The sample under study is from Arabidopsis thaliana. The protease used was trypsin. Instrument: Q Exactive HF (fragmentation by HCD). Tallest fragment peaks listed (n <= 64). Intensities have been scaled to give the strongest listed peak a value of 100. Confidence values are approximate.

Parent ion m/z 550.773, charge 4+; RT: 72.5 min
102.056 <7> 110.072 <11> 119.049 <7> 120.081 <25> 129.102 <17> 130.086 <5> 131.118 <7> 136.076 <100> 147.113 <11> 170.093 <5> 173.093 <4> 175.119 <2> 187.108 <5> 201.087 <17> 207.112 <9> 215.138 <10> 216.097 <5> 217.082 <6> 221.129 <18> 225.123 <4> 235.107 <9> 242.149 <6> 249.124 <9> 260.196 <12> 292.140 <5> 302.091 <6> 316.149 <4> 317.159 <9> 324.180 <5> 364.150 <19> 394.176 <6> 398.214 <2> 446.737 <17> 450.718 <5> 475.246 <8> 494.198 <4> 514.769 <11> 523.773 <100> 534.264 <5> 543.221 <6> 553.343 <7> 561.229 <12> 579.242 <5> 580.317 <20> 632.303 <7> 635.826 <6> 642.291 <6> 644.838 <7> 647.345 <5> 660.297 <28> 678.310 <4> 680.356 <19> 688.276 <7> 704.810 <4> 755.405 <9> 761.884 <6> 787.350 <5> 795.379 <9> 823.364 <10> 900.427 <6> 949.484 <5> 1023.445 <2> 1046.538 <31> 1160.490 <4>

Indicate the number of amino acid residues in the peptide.
Residue count: 21.

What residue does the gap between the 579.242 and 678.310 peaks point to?
With a residue mass of 99.068, valine (V) matches the gap of 99.068.

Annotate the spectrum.
y10++: 523.773
imm(Y): 136.076
y10: 1046.538
b7-H2O: 660.297
imm(F): 120.081
y11++: 580.317
int. FTD: 364.150
y13++: 680.356
int. TF-CO: 221.129
y8++: 446.737
y1-H2O: 129.102
int. AE: 201.087
y2: 260.196
b6-H2O: 561.229
y1: 147.113
imm(H): 110.072
y10-H2O++: 514.769
b8-H2O: 823.364
int. YA: 235.107
y7: 755.405
int. TF: 249.124
int. YA-CO: 207.112
y9++: 475.246
imm(E): 102.056
y5: 553.343
y12++: 644.838
int. TD: 217.082
y14++: 761.884
y12-H2O++: 635.826
b6: 579.242
y9: 949.484
b3: 216.097
int. PGH: 292.140
y1-NH3: 130.086
int. AE-CO: 173.093
int. TDV: 316.149
b7: 678.310
int. PGHSD: 494.198
b10-H2O: 1023.445

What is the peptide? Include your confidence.
GGTFTDVYAEIPGHSDGHVLK 99%

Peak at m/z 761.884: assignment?
The peak at m/z 761.884 is y14++: the last 14 residues (YAEIPGHSDGHVLK), charge 2+.

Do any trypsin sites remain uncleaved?
There are none.